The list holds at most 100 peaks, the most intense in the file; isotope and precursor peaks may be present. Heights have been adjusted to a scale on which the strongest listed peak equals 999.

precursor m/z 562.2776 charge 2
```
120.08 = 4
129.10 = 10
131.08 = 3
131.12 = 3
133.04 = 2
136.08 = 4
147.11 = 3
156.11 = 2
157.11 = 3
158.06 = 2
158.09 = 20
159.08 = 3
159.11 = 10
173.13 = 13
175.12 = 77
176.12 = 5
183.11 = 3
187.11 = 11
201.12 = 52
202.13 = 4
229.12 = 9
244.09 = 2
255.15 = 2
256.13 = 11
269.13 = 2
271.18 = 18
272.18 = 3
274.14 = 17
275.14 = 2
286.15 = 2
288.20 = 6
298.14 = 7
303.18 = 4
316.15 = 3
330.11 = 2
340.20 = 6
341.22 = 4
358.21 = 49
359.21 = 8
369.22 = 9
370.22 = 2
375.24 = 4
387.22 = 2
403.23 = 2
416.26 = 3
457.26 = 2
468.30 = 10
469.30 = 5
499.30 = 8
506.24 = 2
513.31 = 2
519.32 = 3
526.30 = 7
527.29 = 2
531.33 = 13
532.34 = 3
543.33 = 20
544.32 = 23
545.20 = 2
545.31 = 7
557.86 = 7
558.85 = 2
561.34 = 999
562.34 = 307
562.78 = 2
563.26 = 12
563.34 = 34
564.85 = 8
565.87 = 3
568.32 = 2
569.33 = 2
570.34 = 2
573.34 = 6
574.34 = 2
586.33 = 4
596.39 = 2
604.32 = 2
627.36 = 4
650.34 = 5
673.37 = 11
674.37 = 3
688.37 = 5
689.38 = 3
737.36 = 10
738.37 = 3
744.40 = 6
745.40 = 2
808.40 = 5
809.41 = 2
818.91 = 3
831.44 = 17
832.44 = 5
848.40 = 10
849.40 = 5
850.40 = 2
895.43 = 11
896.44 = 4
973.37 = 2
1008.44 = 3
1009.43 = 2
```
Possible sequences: {"DLSASSM[+15.9949]IGAR": "99%"}
Modified residues: oxidation on M7
Calculated monoisotopic mass: 1122.5339 Da
Cleavages seen: 7 of 10
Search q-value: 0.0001
Stretches of unproven order: D1-L2, S6-M7, G9-A10
What each peak is: 175.12: y1 | 201.12: a2 | 158.09: y1-NH3 | 831.44: y9-CH4SO | 895.43: y9 | 673.37: y7-CH4SO | 737.36: y7 | 229.12: b2 | 499.30: y5-CH4SO | 298.14: b3-H2O | 744.40: y8-CH4SO | 808.40: y8 | 832.44: y9-CH4SO isotope | 176.12: y1 isotope | 650.34: y6 | 303.18: y3 | 586.33: y6-CH4SO | 896.44: y9 isotope | 202.13: a2 isotope | 416.26: y4 | 738.37: y7 isotope | 674.37: y7-CH4SO isotope | 157.11: y1-H2O | 316.15: b3 | 809.41: y8 isotope | 286.15: y3-NH3

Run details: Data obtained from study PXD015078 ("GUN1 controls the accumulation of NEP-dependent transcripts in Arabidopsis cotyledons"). This sample is of Arabidopsis thaliana origin. Sample conditions: strain: Col-0; genotype: wild type; material: seedlings (cotyledons); treatment: lincomycin; time: 6 days after sowing; extract: soluble protein fraction. Proteins were digested with trypsin. The measurements were made on Q Exactive.